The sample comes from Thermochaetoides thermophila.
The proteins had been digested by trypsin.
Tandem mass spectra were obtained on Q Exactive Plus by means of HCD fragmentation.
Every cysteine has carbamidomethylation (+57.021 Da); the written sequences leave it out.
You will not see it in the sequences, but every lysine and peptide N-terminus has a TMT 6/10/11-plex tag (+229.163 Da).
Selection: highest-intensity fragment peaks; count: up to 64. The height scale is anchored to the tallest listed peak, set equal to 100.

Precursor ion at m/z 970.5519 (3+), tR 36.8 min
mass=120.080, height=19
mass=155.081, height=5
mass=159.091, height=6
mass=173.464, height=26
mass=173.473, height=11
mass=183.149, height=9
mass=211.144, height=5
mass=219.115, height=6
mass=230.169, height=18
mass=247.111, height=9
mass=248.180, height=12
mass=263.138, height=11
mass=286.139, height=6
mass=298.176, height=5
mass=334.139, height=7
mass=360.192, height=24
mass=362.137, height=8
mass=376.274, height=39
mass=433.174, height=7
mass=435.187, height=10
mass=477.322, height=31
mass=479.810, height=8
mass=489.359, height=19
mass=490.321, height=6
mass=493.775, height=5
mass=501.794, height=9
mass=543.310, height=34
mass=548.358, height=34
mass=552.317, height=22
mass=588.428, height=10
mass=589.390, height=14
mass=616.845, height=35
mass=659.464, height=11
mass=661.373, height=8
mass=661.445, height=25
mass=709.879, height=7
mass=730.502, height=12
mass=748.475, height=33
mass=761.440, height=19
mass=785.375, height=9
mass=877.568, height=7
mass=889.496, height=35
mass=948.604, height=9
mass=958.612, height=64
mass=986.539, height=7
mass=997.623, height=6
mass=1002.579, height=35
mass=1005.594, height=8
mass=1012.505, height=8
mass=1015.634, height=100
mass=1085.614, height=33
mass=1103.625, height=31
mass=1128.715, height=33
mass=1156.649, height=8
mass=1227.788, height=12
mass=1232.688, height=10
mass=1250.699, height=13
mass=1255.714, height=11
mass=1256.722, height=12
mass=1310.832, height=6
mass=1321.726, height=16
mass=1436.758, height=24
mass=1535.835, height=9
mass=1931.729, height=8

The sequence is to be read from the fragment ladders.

The precursor ion at m/z 970.5519 carries charge 3+, so its neutral mass is 2908.634 Da.

From a start of water plus a proton (19.018), the y ions read from the C-terminal end:
y1 376.274: +357.256 = K(+229.16)
y2 477.322: +101.048 = T
y3 548.358: +71.036 = A
y4 661.445: +113.087 = L/I
y5 748.475: +87.030 = S
y7 958.612: +210.137 = a gap that fits L/I + P (order open)
y8 1015.634: +57.022 = G
y9 1128.715: +113.081 = L/I
y10 1227.788: +99.073 = V
What is left from the last y ion to MH+: 1681.85 = an unassigned stretch

b series (read from the N-terminus; start 1.007, a proton):
b2 490.321: +489.314 = a gap that fits F + L/I, after taking off the terminal +229.16 (order open)
b3 589.390: +99.069 = V
b5 761.440: +172.050 = a gap that fits D + G (order open)
b6 889.496: +128.056 = Q
b7 1002.579: +113.083 = L/I
b8 1103.625: +101.046 = T
b9 1250.699: +147.074 = F
b10 1321.726: +71.027 = A
b11 1436.758: +115.032 = D
b12 1535.835: +99.077 = V

b 1535.835 plus y 1227.788 differs from the neutral mass plus two protons by 147.03 = M(+15.99)

These steps get as far as <489.314>V<172.050>QLTFADVM(ox)VLG<210.137>SLATK, leaving the gaps open. Each L may be isoleucine.

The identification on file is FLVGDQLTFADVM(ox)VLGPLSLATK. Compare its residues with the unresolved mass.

(tmt)-FL accounts for the 489.314 gap (calc. 489.315).
GD accounts for the 172.050 gap (calc. 172.048).
PL accounts for the 210.137 gap (calc. 210.137).
Total: 2908.639 Da calculated, 2908.634 Da from the precursor.

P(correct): 99%
Fragment matches: 1015.634 is y8, 958.612 is y7, 376.274 is y1, 889.496 is b6, 1002.579 is b7, 548.358 is y3, 748.475 is y5, 1128.715 is y9, 1085.614 is b8-H2O, 1103.625 is b8, 477.322 is y2, 661.445 is y4, 1436.758 is b11, 360.192 is internal M(ox)VL, 120.080 is Imm-F, 761.440 is b5, 230.169 is cleaved tag, 1321.726 is b10, 589.390 is b3, 1250.699 is b9, 1227.788 is y10, 1232.688 is b9-H2O, 435.187 is internal TFAD, 1535.835 is b12, 183.149 is internal PL-CO, 247.111 is internal VM(ox), 362.137 is internal DVM(ox), 479.810 is y7^2, 334.139 is internal FAD, 433.174 is internal ADVM(ox), 219.115 is internal FA, 490.321 is b2, 286.139 is internal ADV, 997.623 is y8-H2O, 298.176 is internal PLS, 155.081 is internal GP, 211.144 is internal PL